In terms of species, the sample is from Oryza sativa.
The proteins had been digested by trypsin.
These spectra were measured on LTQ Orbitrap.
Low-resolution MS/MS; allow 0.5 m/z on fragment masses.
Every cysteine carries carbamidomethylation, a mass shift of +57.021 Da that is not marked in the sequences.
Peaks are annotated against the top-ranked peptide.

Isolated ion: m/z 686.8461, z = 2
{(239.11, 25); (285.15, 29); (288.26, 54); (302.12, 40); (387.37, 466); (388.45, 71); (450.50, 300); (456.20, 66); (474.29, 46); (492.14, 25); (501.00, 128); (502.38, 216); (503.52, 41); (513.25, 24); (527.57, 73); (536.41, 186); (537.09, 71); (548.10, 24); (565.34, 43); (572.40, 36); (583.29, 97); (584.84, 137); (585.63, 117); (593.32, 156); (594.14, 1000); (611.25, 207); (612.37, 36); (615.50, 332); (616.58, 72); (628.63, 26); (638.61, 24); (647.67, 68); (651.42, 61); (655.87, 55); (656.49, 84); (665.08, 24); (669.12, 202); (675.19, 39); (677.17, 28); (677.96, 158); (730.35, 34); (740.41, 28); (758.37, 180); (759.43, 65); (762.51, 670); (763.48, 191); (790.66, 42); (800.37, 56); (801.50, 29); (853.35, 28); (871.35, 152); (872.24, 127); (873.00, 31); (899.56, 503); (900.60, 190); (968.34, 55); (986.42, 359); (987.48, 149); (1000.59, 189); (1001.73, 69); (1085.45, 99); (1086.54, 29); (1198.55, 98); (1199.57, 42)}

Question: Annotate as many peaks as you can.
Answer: y(2) 288.26, y(3) 387.37, y(4) 502.38, y(5) 615.50, y(6) 762.51, y(7) 899.56, y(7)^2 450.50, y(8) 1000.59, y(8)^2 501.00, y(9)^2 536.41, y(10)^2 594.14, y(11)^2 651.42, b(3) 302.12, b(5) 474.29, b(6) 611.25, b(7) 758.37, b(8) 871.35, b(9) 986.42, b(10) 1085.45, b(11) 1198.55, y(10)-H2O^2 584.84, b(3)-NH3 285.15, b(5)-H2O 456.20, b(6)-H2O 593.32, b(7)-H2O 740.41, b(8)-H2O 853.35, a(6) 583.29, a(7) 730.35, p-H2O^2 677.96, y(3) 13C 388.45, y(4) 13C 503.52, b(6) 13C 612.37, y(5) 13C 616.58, b(7) 13C 759.43, y(6) 13C 763.48, y(7) 13C 900.60, b(9) 13C 987.48, y(8) 13C 1001.73, b(10) 13C 1086.54, b(11) 13C 1199.57

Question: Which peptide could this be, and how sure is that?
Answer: ADDATHFLDVIR (prob. 99%)

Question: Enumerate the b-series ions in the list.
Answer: b3, b5, b6, b7, b8, b9, b10 and b11.

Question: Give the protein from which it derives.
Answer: Clathrin heavy chain 2 (Os12g0104800, Q2QYW2), residues 1145 to 1156; the same sequence is also encoded elsewhere (other genes: 3).

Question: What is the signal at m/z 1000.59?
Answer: The peak at m/z 1000.59 is y(8): the last 8 residues (THFLDVIR), charge 1+.